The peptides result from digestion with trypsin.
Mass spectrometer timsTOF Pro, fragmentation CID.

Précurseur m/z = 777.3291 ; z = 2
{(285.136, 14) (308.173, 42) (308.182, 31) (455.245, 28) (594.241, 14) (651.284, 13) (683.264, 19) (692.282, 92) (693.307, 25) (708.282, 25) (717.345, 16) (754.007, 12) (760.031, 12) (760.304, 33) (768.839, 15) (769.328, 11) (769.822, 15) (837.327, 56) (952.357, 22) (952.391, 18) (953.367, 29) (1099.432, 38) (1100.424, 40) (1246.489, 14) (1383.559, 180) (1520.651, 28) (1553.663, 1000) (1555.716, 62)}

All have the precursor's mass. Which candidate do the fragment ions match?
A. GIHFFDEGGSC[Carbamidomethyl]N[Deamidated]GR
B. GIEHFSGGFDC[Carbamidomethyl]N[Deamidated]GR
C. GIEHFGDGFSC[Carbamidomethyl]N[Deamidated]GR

Chosen: A (GIHFFDEGGSC[Carbamidomethyl]N[Deamidated]GR).

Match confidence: fairly high
Fragment annotation: [(308.173, "b3"), (455.245, "b4"), (594.241, "y5"), (692.282, "y12++"), (708.282, "y7"), (717.345, "b6"), (837.327, "y8"), (952.357, "y9"), (1099.432, "y10"), (1246.489, "y11"), (1383.559, "y12"), (1553.663, "parent")]